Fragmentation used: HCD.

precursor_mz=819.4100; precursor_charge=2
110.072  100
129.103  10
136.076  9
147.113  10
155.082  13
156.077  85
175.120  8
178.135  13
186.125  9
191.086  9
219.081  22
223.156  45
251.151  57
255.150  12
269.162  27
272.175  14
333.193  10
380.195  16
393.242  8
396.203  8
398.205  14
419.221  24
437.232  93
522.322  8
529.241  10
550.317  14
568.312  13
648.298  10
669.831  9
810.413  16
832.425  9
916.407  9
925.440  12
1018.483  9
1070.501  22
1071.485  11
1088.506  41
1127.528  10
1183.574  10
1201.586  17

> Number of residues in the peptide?
It contains 13 residues.

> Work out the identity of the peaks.
m/z 156.077: y1 +H
m/z 269.162: y2 +L
m/z 398.205: y3 +E
m/z 568.312: y5 +GI
m/z 810.413: y7 +NQ
m/z 925.440: y8 +D
m/z 1088.506: y9 +Y
m/z 1201.586: y10 +I
m/z 669.831: y11++ +H
m/z 437.232: b3 +WLH
m/z 550.317: b4 +I
m/z 1070.501: b8
m/z 1127.528: b9 +G
m/z 251.151: y2-H2O
m/z 380.195: y3-H2O
m/z 1071.485: y9-NH3
m/z 1183.574: y10-H2O
m/z 419.221: b3-H2O
m/z 272.175: a2
m/z 522.322: a4
m/z 529.241: int(HIYD)
m/z 110.072: imm(H)
m/z 136.076: imm(Y)

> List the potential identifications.
WLHIYDNQGIELH (99%)

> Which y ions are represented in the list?
y1, y2, y3, y5, y7, y8, y9, y10 and y11.

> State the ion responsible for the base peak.
The m/z 110.072 peak is imm(H), meaning the immonium ion of histidine.